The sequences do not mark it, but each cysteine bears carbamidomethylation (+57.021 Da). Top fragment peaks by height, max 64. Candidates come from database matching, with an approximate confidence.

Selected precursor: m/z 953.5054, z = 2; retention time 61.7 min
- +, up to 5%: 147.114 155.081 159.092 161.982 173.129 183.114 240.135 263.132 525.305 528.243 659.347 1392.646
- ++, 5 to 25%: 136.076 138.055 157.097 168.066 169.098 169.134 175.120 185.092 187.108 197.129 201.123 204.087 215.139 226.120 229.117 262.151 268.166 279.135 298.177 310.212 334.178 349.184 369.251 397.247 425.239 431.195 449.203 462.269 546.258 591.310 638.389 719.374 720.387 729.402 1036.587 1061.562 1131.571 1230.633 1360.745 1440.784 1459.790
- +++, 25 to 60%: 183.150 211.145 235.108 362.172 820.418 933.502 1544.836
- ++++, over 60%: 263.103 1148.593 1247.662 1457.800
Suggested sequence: DFVSPIVSQLTQELSSR
P(correct): 0.99
Modified residues: none
Share of listed intensity explained: 86%
Bonds covered: 15 of 16
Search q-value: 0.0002
Protein match: Apolipophorins (Q9U943)
Precursor neutral mass: 1904.996 Da
Residues the ladder does not order: D1-F2
Ion assignments: 157.097 -> SP-CO internal; 169.098 -> VS-H2O internal; 173.129 -> LS-CO internal; 175.120 -> y1; 183.114 -> LS-H2O internal; 183.150 -> PI-CO internal; 185.092 -> SP internal; 187.108 -> VS internal; 197.129 -> LT-H2O internal; 201.123 -> LS internal; 211.145 -> PI internal; 215.139 -> LT internal; 235.108 -> a2; 262.151 -> y2; 263.103 -> b2; 298.177 -> SPI internal; 310.212 -> PIV internal; 334.178 -> a3; 349.184 -> y3; 362.172 -> b3; 397.247 -> VSPI internal; 431.195 -> b4-H2O; 449.203 -> b4; 462.269 -> y4; 525.305 -> PIVSQ internal; 528.243 -> b5-H2O; 546.258 -> b5; 591.310 -> y5; 638.389 -> PIVSQL internal; 659.347 -> b6; 719.374 -> y6; 729.402 -> y13++; 820.418 -> y7; 933.502 -> y8; 1061.562 -> y9; 1131.571 -> y10-NH3; 1148.593 -> y10; 1230.633 -> y11-NH3; 1247.662 -> y11; 1360.745 -> y12; 1440.784 -> y13-NH3; 1457.800 -> y13; 1544.836 -> y14

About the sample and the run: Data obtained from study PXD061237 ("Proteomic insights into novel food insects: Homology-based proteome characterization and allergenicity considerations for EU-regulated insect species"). Sample conditions: material: dried whole insect powder. Protease: trypsin. Data acquired on Q Exactive HF.